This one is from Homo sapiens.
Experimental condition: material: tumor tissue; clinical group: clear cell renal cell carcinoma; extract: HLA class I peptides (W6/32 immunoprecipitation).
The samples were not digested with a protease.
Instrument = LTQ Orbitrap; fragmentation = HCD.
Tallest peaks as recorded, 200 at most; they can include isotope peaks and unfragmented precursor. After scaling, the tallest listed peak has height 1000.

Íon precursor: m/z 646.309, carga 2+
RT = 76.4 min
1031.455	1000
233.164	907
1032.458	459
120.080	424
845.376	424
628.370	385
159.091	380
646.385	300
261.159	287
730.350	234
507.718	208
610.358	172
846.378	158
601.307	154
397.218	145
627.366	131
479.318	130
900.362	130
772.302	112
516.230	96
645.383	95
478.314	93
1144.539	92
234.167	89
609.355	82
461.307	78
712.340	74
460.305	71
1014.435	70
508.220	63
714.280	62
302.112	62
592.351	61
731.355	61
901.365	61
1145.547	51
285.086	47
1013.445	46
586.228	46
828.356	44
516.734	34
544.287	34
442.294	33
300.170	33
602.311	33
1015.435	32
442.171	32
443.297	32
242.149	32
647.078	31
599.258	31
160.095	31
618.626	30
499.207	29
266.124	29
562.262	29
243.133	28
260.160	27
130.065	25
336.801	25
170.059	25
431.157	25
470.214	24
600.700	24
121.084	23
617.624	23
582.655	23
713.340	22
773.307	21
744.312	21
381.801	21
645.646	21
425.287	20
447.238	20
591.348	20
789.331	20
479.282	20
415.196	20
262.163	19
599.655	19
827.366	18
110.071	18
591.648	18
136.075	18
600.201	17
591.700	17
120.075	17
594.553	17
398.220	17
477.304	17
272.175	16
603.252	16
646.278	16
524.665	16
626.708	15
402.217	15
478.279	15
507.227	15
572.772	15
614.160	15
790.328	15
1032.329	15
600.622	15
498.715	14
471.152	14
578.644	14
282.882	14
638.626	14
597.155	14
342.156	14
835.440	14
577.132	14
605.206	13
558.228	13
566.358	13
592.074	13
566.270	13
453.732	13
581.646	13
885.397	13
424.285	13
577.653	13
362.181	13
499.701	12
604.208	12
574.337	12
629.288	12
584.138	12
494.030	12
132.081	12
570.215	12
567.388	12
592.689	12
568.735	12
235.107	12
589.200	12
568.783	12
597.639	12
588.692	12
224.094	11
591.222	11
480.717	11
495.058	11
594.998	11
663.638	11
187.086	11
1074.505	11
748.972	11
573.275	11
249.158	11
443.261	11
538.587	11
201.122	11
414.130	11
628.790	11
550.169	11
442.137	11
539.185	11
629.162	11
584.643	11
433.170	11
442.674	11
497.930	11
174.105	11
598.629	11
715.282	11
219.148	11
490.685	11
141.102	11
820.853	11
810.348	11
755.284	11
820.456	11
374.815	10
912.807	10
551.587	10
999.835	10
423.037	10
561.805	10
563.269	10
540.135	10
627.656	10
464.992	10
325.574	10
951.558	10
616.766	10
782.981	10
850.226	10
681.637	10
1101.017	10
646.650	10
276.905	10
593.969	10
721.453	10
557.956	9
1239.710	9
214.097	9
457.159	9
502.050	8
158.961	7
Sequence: FLWDEGFHQL
Conf.: 0.99
Close rivals: none
Mods: none
Formula: C63H82N14O16
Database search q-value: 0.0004
Measured neutral mass: 1290.603 Da
Residues the ladder does not order: Q9-L10
Peak annotations: y8 = 1031.455, a2 = 233.164, y8 13C = 1032.458, imm. F = 120.080, y7 = 845.376, imm. W = 159.091, b2 = 261.159, y6 = 730.350, y7 13C = 846.378, y5 = 601.307, y3 = 397.218, y8^2 = 516.230, y9 = 1144.539, a2 13C = 234.167, y6-H2O = 712.340, b8-H2O = 1014.435, int. WD = 302.112, y6 13C = 731.355, y9 13C = 1145.547, y8-H2O = 1013.445, y7-NH3 = 828.356, y8^2 13C = 516.734, y4 = 544.287, int. LW = 300.170, y5 13C = 602.311, b8-H2O 13C = 1015.435, y2-H2O = 242.149, imm. W 13C = 160.095, int. HQ = 266.124, b4 = 562.262, y2-NH3 = 243.133, y2 = 260.160, int. WDE = 431.157, int. GFHQ = 470.214, imm. F 13C = 121.084, y6-H2O 13C = 713.340, b3 = 447.238, int. LWD = 415.196, b2 13C = 262.163, y7-H2O = 827.366, imm. H = 110.071, y3 13C = 398.220, int. LW-CO = 272.175, y8-H2O^2 = 507.227, y9^2 = 572.772, int. GFH = 342.156, y9^2 13C = 573.275, b4 13C = 563.269